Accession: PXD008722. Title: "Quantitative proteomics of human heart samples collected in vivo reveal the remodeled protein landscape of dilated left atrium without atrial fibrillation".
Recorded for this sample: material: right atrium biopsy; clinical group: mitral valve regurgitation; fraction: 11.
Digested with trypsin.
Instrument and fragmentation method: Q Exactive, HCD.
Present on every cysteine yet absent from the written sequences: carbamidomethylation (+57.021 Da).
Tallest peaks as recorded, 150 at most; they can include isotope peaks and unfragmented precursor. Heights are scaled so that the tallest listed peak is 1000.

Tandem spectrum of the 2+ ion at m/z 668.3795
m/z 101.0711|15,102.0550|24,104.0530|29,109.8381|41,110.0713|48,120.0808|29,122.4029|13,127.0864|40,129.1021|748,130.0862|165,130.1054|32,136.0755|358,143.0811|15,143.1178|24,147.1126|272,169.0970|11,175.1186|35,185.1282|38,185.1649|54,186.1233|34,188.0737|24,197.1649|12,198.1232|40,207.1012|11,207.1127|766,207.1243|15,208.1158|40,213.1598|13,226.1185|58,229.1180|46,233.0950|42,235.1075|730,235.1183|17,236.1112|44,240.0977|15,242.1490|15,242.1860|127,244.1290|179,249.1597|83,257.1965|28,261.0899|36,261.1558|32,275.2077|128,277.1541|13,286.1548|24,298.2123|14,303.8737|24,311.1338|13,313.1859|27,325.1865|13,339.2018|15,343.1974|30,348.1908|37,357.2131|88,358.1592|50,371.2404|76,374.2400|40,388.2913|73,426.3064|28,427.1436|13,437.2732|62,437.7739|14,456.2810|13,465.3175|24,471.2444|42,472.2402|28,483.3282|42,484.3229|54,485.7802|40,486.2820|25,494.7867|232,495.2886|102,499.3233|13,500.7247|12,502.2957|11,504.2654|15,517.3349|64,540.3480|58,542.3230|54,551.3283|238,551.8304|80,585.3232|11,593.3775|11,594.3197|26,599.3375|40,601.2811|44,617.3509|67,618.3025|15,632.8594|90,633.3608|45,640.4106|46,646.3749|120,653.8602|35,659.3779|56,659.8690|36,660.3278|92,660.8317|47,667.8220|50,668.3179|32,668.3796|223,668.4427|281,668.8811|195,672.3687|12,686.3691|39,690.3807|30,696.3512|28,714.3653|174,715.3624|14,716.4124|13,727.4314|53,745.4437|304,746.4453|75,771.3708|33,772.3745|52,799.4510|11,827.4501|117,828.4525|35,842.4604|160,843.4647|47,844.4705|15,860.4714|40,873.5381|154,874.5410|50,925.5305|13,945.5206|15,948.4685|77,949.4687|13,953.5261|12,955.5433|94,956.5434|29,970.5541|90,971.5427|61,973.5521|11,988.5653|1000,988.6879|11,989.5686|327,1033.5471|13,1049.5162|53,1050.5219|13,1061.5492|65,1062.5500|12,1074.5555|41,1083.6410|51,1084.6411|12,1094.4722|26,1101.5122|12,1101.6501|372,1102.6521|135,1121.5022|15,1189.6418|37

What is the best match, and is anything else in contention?
AYIN[+0.9840]KVEELKK
Estimated confidence: near certain, 99%

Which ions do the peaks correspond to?
m/z 147.1126: y1
m/z 275.2077: y2
m/z 388.2913: y3
m/z 517.3349: y4
m/z 646.3749: y5
m/z 745.4437: y6
m/z 873.5381: y7
m/z 437.2732: y7^2+
m/z 988.5653: y8
m/z 494.7867: y8^2+
m/z 1101.6501: y9
m/z 551.3283: y9^2+
m/z 632.8594: y10^2+
m/z 235.1075: b2
m/z 348.1908: b3
m/z 690.3807: b6
m/z 948.4685: b8
m/z 1061.5492: b9
m/z 1189.6418: b10
m/z 129.1021: y1-18
m/z 130.0862: y1-17
m/z 257.1965: y2-18
m/z 499.3233: y4-18
m/z 727.4314: y6-18
m/z 970.5541: y8-18
m/z 971.5427: y8-17
m/z 485.7802: y8-18^2+
m/z 1083.6410: y9-18
m/z 542.3230: y9-18^2+
m/z 672.3687: b6-18
m/z 207.1127: a2
m/z 659.3779: p-18^2+
m/z 659.8690: p-17^2+
m/z 668.3796: p^2+
m/z 229.1180: int. IN[+0.9840]
m/z 242.1860: int. LK
m/z 244.1290: int. N[+0.9840]K
m/z 249.1597: int. YI-28
m/z 277.1541: int. YI
m/z 343.1974: int. N[+0.9840]KV
m/z 357.2131: int. IN[+0.9840]K
m/z 358.1592: int. VEE
m/z 456.2810: int. IN[+0.9840]KV
m/z 471.2444: int. VEEL
m/z 472.2402: int. N[+0.9840]KVE
m/z 102.0550: imm E
m/z 136.0755: imm Y
m/z 130.1054: y1-18 13C
m/z 208.1158: a2 13C
m/z 236.1112: b2 13C
m/z 437.7739: y7^2+ 13C
m/z 486.2820: y8-18^2+ 13C
m/z 495.2886: y8^2+ 13C
m/z 551.8304: y9^2+ 13C
m/z 633.3608: y10^2+ 13C
m/z 668.8811: p^2+ 13C
m/z 746.4453: y6 13C
m/z 874.5410: y7 13C
m/z 949.4687: b8 13C
m/z 989.5686: y8 13C
m/z 1062.5500: b9 13C
m/z 1084.6411: y9-18 13C
m/z 1102.6521: y9 13C

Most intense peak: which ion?
The m/z 988.5653 peak is y8, meaning the last 8 residues (NKVEELKK), charge 1+.